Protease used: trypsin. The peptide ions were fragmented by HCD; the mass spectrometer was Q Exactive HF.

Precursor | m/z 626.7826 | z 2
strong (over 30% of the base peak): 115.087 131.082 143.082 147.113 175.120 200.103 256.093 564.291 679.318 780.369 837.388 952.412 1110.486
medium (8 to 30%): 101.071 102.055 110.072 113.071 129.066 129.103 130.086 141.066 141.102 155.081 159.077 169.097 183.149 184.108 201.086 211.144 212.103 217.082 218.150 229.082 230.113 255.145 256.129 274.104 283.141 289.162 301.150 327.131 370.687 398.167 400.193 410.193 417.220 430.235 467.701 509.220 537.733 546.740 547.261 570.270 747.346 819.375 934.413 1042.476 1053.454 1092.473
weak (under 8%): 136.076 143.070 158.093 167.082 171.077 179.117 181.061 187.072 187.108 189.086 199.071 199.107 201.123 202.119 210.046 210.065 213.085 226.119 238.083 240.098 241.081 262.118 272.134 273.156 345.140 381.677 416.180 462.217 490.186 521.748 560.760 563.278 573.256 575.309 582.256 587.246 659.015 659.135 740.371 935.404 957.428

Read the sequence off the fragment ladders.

Precursor record: m/z 626.7826 | charge 2+ | neutral mass 1251.551 Da.

y series, reading in from the C-terminus, initial value water plus a proton (19.018):
y1 175.120: +156.102 = R
y2 289.162: +114.042 = N
y3 417.220: +128.058 = Q
y4 564.291: +147.071 = F
y5 679.318: +115.027 = D
y6 780.369: +101.051 = T
y7 837.388: +57.019 = G
y8 952.412: +115.024 = D
y9 1053.454: +101.042 = T
y10 1110.486: +57.032 = G
Mass difference, last y ion to MH+: 142.07 = a mass that would fit A + A

Beginning at a proton (1.007), read the b ions from the N-terminus:
b2 143.082: +142.075 = a mass that would fit A + A
b3 200.103: +57.021 = G
b4 301.150: +101.047 = T
b5 416.180: +115.030 = D

Result: [gap 142.075]GTDGTDFQNR, incomplete where a mass is shown.

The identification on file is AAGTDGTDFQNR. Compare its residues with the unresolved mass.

AA weighs 142.074, for the gap of 142.075.
The whole peptide comes to 1251.548 Da, against 1251.551 measured.

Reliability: 0.99
Peak annotations:
mz,ion
175.120,y1
289.162,y2
417.220,y3
564.291,y4
679.318,y5
780.369,y6
837.388,y7
952.412,y8
1053.454,y9
1110.486,y10
143.082,b2
200.103,b3
301.150,b4
416.180,b5
158.093,y1-NH3
272.134,y2-NH3
400.193,y3-NH3
547.261,y4-NH3
381.677,y6-H2O++
819.375,y7-H2O
410.193,y7-H2O++
934.413,y8-H2O
467.701,y8-H2O++
1092.473,y10-H2O
546.740,y10-H2O++
582.256,y11-H2O++
283.141,b4-H2O
398.167,b5-H2O
115.087,a2
273.156,a4
129.066,int AG
131.082,int GT-CO
141.066,int GT-H2O
159.077,int GT
189.086,int TD-CO
199.071,int TD-H2O
212.103,int AGT-H2O
217.082,int TD
230.113,int AGT
256.093,int GTD-H2O
274.104,int GTD
345.140,int AGTD
101.071,immonium Q